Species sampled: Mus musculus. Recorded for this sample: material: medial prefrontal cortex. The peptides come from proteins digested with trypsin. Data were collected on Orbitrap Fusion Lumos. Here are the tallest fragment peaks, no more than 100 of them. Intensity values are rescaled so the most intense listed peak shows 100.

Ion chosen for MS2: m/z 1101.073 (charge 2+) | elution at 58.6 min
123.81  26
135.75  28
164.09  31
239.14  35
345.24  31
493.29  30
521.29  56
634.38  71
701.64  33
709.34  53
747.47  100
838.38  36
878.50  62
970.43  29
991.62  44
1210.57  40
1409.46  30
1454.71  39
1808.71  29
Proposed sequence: (tmtpro)-SELLMIIQMETQSSMR
Reliability: 90%
Runners-up: nothing close
Modifications: a TMTpro tag on the N-terminus
Share of listed intensity explained: 61%
Bonds covered: 7 of 15
Protein: Importin-5 (Ipo5, Q8BKC5)
Residues: 91-106
Organism: Mus musculus
Precursor neutral mass: 2200.131 Da
Fragment matches:
  709.34 y(6)
  838.38 y(7)
  1210.57 y(10)
  1454.71 y(12)
  521.29 b(2)
  634.38 b(3)
  747.47 b(4)
  878.50 b(5)
  493.29 a(2)